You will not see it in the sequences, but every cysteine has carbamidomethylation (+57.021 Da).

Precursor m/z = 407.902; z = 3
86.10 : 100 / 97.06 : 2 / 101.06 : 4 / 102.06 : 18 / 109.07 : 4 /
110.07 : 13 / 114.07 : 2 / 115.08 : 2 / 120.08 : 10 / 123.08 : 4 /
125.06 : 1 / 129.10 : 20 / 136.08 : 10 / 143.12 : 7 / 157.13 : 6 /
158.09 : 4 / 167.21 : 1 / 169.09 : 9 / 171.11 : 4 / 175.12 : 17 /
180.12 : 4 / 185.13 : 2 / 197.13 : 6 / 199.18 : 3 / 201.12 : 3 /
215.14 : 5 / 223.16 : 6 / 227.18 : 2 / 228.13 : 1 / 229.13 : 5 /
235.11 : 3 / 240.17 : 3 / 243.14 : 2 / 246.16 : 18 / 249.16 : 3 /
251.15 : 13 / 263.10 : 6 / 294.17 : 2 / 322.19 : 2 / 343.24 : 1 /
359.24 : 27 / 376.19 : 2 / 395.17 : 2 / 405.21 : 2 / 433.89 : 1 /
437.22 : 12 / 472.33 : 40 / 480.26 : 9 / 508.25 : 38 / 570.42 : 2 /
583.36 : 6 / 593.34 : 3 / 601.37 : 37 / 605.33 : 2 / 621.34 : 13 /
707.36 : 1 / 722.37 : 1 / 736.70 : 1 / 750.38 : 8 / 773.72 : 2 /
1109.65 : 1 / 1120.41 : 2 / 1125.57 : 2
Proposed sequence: HLADALELLAR
How sure: high, 99%
Other contenders: none in contention
Chemical formula: C54H92N16O16 | Share of listed intensity explained: 76% | Protein's organism: Enterobacter cloacae | Measured neutral mass: 1220.684 Da | Order not shown by the fragments: H1-L2
Assignments: imm. L/I 86.10 | imm. E 102.06 | imm. H 110.07 | LA-CO internal 157.13 | y1-NH3 158.09 | y1 175.12 | y3²⁺ 180.12 | LA internal 185.13 | LL-CO internal 199.18 | LE-CO internal 215.14 | a2 223.16 | LL internal 227.18 | y2-NH3 229.13 | LE internal 243.14 | y2 246.16 | b2 251.15 | b3 322.19 | y3 359.24 | b4 437.22 | y4 472.33 | a5 480.26 | b5 508.25 | y5-H2O 583.36 | a6 593.34 | y5 601.37 | b6 621.34 | b7 750.38

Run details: The sample was prepared from Enterobacter cloacae. Sample conditions: strain: ATCC 23355; material: cell lysate; extract: streptavidin enrichment of click-labelled proteins. Protein digestion was performed with trypsin. Spectra were acquired on Q Exactive Plus. Fragments with a clear isotope pattern were recalculated as singly charged ions.